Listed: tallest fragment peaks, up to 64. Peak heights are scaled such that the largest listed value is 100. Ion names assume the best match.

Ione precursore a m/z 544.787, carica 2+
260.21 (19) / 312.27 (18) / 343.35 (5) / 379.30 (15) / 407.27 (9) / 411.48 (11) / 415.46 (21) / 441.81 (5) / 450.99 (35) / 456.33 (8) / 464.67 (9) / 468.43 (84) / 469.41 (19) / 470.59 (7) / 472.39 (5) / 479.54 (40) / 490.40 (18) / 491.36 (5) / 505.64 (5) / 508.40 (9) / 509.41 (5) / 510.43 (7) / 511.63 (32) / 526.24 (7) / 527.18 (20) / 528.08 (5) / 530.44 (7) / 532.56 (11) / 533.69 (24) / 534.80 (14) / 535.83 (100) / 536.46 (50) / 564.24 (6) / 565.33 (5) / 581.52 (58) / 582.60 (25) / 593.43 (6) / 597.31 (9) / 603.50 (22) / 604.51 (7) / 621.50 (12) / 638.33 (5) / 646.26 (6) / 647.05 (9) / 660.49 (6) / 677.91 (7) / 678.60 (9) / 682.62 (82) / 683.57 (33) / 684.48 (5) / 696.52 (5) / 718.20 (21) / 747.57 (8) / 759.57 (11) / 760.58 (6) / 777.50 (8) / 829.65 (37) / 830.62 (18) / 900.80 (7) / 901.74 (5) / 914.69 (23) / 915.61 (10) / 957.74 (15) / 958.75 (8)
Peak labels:
* 260.21 = b3
* 312.27 = y2
* 379.30 = a4
* 407.27 = b4
* 411.48 = y3
* 415.46 = y7++
* 450.99 = y8++
* 468.43 = y4
* 469.41 = y4 M+1
* 479.54 = y9++
* 490.40 = b5-H2O
* 491.36 = b5-H2O M+1
* 508.40 = b5
* 535.83 = precursor-H2O++
* 581.52 = y5
* 582.60 = y5 M+1
* 593.43 = a6
* 603.50 = b6-H2O
* 604.51 = b6-H2O M+1
* 621.50 = b6
* 660.49 = b7-H2O
* 678.60 = b7
* 682.62 = y6
* 683.57 = y6 M+1
* 759.57 = b8-H2O
* 760.58 = b8-H2O M+1
* 777.50 = b8
* 829.65 = y7
* 830.62 = y7 M+1
* 900.80 = y8
* 901.74 = y8 M+1
* 914.69 = b9
* 915.61 = b9 M+1
* 957.74 = y9
* 958.75 = y9 M+1
Top hit: MGAFTLGVHR (99%)
Mods: none
Chemical formula: C48H77N15O12S
Share of listed intensity explained: 72%
Residues the ladder does not order: none

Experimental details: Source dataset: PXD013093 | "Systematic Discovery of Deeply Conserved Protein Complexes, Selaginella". Species of origin: Selaginella moellendorffii. Conditions of this sample: run type: fraction series; material: green tissue; extract: native protein extract, size exclusion chromatography; fraction: SEC fraction 20. The protein sample was treated with trypsin for digestion. Run on Orbitrap Fusion Lumos. Fragment m/z values are accurate only to about 0.5.